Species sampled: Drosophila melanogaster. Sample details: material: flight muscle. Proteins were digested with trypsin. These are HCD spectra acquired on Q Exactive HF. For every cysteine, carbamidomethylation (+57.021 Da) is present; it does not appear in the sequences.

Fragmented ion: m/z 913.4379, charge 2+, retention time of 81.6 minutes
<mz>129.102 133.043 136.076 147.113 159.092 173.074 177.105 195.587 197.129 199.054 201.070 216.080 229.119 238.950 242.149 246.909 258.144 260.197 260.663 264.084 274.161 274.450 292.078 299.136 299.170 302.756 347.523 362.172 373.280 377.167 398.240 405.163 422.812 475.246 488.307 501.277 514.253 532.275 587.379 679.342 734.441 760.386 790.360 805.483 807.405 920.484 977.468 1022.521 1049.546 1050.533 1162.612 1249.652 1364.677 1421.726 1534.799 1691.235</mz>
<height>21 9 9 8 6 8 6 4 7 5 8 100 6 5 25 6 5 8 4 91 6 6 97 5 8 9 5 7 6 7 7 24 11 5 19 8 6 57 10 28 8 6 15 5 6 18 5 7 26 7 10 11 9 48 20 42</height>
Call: CMIGDSLDEAFVDLIK
Chance of being right: 99%
Next best: none
Modified residues: only the fixed ones; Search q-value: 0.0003; From protein: Tropomyosin-1, isoforms 33/34 (Tm1, P49455); Residues: 268-283; Species: Drosophila melanogaster; Observed mass: 1824.861 Da; Termini: one end was not made by the enzyme; Stretches of unproven order: C1-M2, D8-E9
Fragment assignments: 129.102 is y1-H2O | 133.043 is a1 | 147.113 is y1 | 229.119 is LD internal | 260.197 is y2 | 264.084 is a2 | 292.078 is b2 | 362.172 is FVD internal | 373.280 is y3 | 377.167 is a3 | 405.163 is b3 | 488.307 is y4 | 587.379 is y5 | 734.441 is y6 | 805.483 is y7 | 1049.546 is y9 | 1162.612 is y10 | 1249.652 is y11 | 1364.677 is y12 | 1421.726 is y13 | 1534.799 is y14